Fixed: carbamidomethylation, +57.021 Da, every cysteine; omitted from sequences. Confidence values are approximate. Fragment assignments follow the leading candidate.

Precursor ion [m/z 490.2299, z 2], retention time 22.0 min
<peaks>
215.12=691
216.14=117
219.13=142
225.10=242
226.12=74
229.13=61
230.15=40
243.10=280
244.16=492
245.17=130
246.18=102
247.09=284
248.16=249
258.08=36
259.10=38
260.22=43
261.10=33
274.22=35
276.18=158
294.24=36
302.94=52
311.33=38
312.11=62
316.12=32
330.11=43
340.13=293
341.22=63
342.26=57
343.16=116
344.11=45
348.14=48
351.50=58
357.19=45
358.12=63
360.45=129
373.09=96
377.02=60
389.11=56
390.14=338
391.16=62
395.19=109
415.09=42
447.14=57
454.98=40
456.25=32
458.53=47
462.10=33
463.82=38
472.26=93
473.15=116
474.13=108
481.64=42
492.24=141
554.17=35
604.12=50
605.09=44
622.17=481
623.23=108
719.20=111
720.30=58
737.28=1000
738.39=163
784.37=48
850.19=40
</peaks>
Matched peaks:
| m/z | ion |
|---|---|
| 276.18 | y2 +TR |
| 390.14 | y3 +N |
| 622.17 | y5 +MT |
| 737.28 | y6 +D |
| 243.10 | b2 +EL |
| 358.12 | b3 +D |
| 258.08 | y2-H2O |
| 259.10 | y2-NH3 |
| 373.09 | y3-NH3 |
| 225.10 | b2-H2O |
| 340.13 | b3-H2O |
| 215.12 | a2 |
| 330.11 | a3 |
| 391.16 | y3+i |
| 623.23 | y5+i |
| 738.39 | y6+i |
Possible sequences:
#1 ELDMTNTR (prob. 99%)
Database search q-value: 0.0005

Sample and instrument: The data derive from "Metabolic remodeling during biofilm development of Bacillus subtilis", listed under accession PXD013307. Sample origin: Bacillus subtilis subsp. subtilis NCIB 3610 = ATCC 6051 = DSM 10. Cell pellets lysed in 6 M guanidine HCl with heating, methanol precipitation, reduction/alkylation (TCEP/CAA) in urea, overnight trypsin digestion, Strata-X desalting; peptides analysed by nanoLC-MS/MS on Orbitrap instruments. Recorded for this sample: strain: NCIB 3610; material: pellicle biofilm cells; time: 32 h. Enzyme used for proteolysis: trypsin. How were the ions fragmented? By HCD. Expect fragment mass errors of up to 0.5 m/z.